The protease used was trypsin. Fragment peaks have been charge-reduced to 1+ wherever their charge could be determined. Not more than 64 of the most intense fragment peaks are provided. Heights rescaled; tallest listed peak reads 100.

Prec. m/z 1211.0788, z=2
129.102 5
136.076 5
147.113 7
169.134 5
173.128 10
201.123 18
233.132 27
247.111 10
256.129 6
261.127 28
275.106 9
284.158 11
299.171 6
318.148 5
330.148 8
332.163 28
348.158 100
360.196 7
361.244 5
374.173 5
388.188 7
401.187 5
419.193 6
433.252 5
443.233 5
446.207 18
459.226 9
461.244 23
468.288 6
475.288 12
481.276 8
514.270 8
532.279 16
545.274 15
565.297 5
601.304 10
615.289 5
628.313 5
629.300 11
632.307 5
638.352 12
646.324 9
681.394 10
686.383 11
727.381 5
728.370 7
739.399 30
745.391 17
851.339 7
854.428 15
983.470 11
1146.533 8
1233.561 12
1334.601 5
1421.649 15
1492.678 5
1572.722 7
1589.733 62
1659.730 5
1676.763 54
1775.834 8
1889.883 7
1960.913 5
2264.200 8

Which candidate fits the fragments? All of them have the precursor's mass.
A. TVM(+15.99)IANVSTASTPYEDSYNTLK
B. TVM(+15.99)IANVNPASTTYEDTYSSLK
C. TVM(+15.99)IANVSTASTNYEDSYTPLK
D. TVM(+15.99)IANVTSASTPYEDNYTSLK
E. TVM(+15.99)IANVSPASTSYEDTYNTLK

TVM(+15.99)IANVSPASTSYEDTYNTLK, option E. Number of matched b and y ions: 15 for A, 11 for B, 12 for C, 11 for D and 23 for E.

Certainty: 99%
Labelled peaks: 348.158 (b3) | 1589.733 (y14) | 1676.763 (y15) | 739.399 (y6) | 332.163 (internal M(+15.99)IA) | 261.127 (internal M(+15.99)I) | 233.132 (internal M(+15.99)I-CO) | 461.244 (b4) | 201.123 (b2) | 446.207 (internal M(+15.99)IAN) | 745.391 (b7) | 532.279 (b5) | 854.428 (y7) | 1421.649 (y12) | 475.288 (y4) | 1233.561 (y10) | 638.352 (y5) | 629.300 (b6-NH3) | 983.470 (y8) | 247.111 (internal VM(+15.99)) | 173.128 (a2) | 681.394 (b7-CH4SO) | 646.324 (b6) | 1775.834 (y16) | 1146.533 (y9) | 330.148 (b3-H2O) | 514.270 (b5-H2O) | 147.113 (y1) | 1572.722 (y14-NH3) | 1889.883 (y17) | 728.370 (b7-NH3) | 360.196 (internal VM(+15.99)I) | 299.171 (internal IAN) | 256.129 (internal SPA) | 136.076 (immonium Y) | 628.313 (b6-H2O) | 361.244 (y3) | 443.233 (b4-H2O) | 1492.678 (y13) | 727.381 (b7-H2O) | 1960.913 (y18) | 1334.601 (y11) | 1659.730 (y15-NH3) | 129.102 (y1-H2O)